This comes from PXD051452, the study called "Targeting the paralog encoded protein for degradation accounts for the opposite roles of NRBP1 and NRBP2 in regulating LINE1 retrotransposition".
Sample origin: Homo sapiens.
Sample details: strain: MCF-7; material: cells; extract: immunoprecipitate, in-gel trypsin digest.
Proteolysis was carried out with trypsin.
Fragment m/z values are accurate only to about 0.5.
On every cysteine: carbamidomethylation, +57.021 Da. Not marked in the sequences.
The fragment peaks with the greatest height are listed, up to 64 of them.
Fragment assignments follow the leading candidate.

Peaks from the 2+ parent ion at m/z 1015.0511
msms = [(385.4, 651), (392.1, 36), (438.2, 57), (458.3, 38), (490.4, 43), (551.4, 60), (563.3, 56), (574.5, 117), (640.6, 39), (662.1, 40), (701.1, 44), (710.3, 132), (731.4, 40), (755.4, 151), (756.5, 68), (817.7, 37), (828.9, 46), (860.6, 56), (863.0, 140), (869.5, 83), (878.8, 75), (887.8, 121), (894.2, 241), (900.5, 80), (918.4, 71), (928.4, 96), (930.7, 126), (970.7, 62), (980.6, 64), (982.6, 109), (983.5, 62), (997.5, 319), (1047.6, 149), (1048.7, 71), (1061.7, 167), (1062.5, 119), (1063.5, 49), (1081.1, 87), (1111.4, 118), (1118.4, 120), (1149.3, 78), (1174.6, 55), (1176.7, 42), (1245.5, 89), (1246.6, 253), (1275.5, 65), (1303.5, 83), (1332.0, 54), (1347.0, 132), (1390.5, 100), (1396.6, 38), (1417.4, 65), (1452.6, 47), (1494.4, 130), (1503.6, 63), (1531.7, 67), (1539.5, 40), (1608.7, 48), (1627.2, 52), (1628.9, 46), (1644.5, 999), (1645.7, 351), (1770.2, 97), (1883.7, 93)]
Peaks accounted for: 385.4 y3; 755.4 y6; 918.4 y7; 1047.6 y8; 1118.4 y9; 1303.5 y11; 1390.5 y12; 982.6 b10; 1111.4 b11; 1531.7 b14; 1644.5 b15; 900.5 y7-H2O; 894.2 b9-NH3; 1246.6 a12; 756.5 y6 13C; 983.5 b10 13C; 1048.7 y8 13C
ID: GLIEIISNAAEYE[+14.0157]NIPIR
ID confidence: 0.90
Lower-ranked matches: none in contention
Chemical formula: C91H149N23O29
Explained intensity: 46%
Bonds covered: 8 of 17
Species: Homo sapiens
Residues the ladder does not order: G1-I6, N8-A9, E13-N14, P16-R18